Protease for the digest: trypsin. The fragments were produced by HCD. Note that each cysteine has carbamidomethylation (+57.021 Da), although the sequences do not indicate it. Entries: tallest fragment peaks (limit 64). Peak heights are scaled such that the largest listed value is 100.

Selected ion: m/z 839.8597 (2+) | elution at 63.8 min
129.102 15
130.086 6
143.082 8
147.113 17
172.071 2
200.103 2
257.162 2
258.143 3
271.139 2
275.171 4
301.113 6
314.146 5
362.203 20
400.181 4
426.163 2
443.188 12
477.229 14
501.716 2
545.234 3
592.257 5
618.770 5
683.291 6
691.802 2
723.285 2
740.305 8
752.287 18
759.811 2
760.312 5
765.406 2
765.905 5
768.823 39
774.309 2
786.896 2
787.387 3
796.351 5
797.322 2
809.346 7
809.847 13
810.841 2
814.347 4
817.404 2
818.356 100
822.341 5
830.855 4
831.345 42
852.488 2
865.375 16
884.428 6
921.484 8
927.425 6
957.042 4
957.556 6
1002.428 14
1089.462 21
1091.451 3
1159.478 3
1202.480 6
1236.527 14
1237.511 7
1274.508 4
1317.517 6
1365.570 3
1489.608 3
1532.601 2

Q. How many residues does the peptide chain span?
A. It has 14 residues.

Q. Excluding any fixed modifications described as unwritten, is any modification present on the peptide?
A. Yes, the peptide bears carbamylation on the N-terminus.

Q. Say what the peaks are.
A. [(147.113, "y1"), (275.171, "y2"), (362.203, "y3"), (477.229, "y4"), (592.257, "y5"), (752.287, "y6"), (865.375, "y7"), (1002.428, "y8"), (501.716, "y8 2+"), (1089.462, "y9"), (545.234, "y9 2+"), (1236.527, "y10"), (618.770, "y10 2+"), (1365.570, "y11"), (683.291, "y11 2+"), (740.305, "y12 2+"), (768.823, "y13 2+"), (143.082, "b1"), (200.103, "b2"), (314.146, "b3"), (443.188, "b4"), (814.347, "b7"), (927.425, "b8"), (1202.480, "b10"), (1317.517, "b11"), (1532.601, "b13"), (129.102, "y1-H2O"), (130.086, "y1-NH3"), (257.162, "y2-H2O"), (258.143, "y2-NH3"), (759.811, "y13-H2O 2+"), (760.312, "y13-NH3 2+"), (426.163, "b4-NH3"), (797.322, "b7-NH3"), (830.855, "precursor-H2O 2+"), (831.345, "precursor-NH3 2+"), (172.071, "GN internal"), (301.113, "GNE internal")]

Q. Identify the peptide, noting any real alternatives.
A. [+43.0058]-VGNEFSHLCDDSQK, 0.99

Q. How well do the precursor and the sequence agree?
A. Error -0.3 ppm vs. calculated m/z 839.8599.

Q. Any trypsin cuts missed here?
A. It has none.

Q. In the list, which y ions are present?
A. y1, y2, y3, y4, y5, y6, y7, y8, y9, y10, y11, y12 and y13.

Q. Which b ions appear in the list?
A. b1, b2, b3, b4, b7, b8, b10, b11 and b13.